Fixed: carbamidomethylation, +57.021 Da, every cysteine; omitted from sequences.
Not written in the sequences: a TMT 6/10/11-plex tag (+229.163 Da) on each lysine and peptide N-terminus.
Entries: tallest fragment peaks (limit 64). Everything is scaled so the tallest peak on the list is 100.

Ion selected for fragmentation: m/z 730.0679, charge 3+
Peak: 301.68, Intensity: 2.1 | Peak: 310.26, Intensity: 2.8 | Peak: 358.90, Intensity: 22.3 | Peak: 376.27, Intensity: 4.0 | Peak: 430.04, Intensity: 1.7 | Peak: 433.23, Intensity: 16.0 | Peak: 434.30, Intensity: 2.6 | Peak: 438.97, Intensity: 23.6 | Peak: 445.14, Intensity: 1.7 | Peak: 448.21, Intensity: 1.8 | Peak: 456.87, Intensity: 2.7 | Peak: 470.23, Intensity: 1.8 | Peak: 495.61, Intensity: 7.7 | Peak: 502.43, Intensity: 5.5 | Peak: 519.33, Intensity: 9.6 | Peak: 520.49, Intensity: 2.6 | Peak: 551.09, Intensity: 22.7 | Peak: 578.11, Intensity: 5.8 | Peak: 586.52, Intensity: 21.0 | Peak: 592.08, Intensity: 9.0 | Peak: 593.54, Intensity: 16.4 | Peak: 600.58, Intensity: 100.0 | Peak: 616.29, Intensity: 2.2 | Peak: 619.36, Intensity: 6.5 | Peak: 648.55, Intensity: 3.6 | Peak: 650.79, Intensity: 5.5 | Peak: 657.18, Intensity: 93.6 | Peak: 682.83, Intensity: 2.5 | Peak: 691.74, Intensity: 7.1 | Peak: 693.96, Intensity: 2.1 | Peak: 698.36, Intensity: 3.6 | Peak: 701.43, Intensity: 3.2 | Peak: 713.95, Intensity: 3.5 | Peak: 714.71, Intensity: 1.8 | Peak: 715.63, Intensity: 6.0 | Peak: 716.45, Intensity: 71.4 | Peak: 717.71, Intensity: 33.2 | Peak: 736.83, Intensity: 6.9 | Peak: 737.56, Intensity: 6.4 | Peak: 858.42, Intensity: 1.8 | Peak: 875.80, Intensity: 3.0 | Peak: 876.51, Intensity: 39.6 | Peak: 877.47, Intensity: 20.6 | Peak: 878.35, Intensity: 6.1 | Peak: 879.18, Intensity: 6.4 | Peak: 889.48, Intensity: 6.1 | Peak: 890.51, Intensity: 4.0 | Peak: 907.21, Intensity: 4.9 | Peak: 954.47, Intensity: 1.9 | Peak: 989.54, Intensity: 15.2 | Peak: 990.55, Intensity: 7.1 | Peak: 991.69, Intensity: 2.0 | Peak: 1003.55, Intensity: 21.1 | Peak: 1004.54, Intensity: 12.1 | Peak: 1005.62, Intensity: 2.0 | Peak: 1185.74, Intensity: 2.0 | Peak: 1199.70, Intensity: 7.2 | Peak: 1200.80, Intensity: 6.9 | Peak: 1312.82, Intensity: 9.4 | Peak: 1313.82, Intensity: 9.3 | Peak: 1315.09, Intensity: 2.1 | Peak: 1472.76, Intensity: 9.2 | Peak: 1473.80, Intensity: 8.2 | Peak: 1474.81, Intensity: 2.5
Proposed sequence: AFAPICNPVLCPWGK
Match confidence: 0.99
Lower-ranked matches: n/a
Modifications: only the fixed ones; Theoretical neutral mass: 2187.1739 Da; Precursor error: +3.7 ppm; Source protein: S-formylglutathione hydrolase (ESD, P10768); Observed mass: 2187.182 Da; Specificity: one end was not made by the enzyme
Explained peaks: {"376.27": "y1 +K", "433.23": "y2 +G", "619.36": "y3 +W", "310.26": "y3^2", "716.45": "y4 +P", "358.90": "y4^2", "876.51": "y5 +C", "438.97": "y5^2", "989.54": "y6 +L", "1185.74": "y8 +PV", "593.54": "y8^2", "448.21": "b2 +AF", "519.33": "b3 +A", "616.29": "b4 +P", "889.48": "b6 +IC", "1003.55": "b7 +N", "502.43": "b7^2", "551.09": "b8^2 +P", "1199.70": "b9 +V", "600.58": "b9^2", "1312.82": "b10 +L", "657.18": "b10^2", "1472.76": "b11 +C", "736.83": "b11^2", "907.21": "b14^2 +PWG", "698.36": "y4-18", "858.42": "y5-18", "701.43": "a5", "434.30": "y2+i", "520.49": "b3+i", "877.47": "y5+i", "890.51": "b6+i", "990.55": "y6+i", "1004.54": "b7+i", "1200.80": "b9+i", "1313.82": "b10+i", "1473.80": "b11+i"}

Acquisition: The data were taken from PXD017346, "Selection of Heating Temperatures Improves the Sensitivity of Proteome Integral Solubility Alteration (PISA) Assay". Sample source (organism): Homo sapiens. Conditions of this sample: material: cell line lysate. Cleaved with trypsin. Spectra from Orbitrap Fusion, fragmentation method CID. Fragment tolerance: 0.5 m/z.